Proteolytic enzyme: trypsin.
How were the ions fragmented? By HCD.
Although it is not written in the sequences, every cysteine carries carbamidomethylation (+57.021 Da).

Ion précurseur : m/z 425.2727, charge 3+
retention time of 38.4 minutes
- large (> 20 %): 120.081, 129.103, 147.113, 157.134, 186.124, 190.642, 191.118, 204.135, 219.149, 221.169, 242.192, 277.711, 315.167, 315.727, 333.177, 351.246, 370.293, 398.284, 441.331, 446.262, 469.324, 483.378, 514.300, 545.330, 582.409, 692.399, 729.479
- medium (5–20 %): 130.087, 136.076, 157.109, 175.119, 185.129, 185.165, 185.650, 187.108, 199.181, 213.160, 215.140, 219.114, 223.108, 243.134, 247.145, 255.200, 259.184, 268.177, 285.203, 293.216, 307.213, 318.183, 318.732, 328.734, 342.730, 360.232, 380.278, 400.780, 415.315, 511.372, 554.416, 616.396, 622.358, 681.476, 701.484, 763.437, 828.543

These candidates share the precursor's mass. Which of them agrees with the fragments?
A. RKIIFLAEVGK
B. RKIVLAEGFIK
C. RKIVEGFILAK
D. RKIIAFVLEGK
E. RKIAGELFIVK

Answer: D (RKIIAFVLEGK). The matched b and y ions number 6 for A, 5 for B, 3 for C, 13 for D and 4 for E.

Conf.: very high, 99%
Annotation:
m/z 147.113: y1
m/z 204.135: y2
m/z 333.177: y3
m/z 446.262: y4
m/z 545.330: y5
m/z 692.399: y6
m/z 763.437: y7
m/z 285.203: b2
m/z 398.284: b3
m/z 511.372: b4
m/z 582.409: b5
m/z 729.479: b6
m/z 828.543: b7
m/z 129.103: y1-H2O
m/z 130.087: y1-NH3
m/z 186.124: y2-H2O
m/z 187.108: y2-NH3
m/z 315.167: y3-H2O
m/z 268.177: b2-NH3
m/z 380.278: b3-H2O
m/z 190.642: b3-H2O^2
m/z 370.293: a3
m/z 483.378: a4
m/z 554.416: a5
m/z 701.484: a6
m/z 157.134: internal-IA-CO
m/z 185.129: internal-IA
m/z 185.165: internal-VL-CO
m/z 191.118: internal-AF-CO
m/z 213.160: internal-VL
m/z 215.140: internal-LE-CO
m/z 219.114: internal-AF
m/z 219.149: internal-FV-CO
m/z 243.134: internal-LE
m/z 247.145: internal-FV
m/z 318.183: internal-AFV
m/z 360.232: internal-FVL
m/z 120.081: imm(F)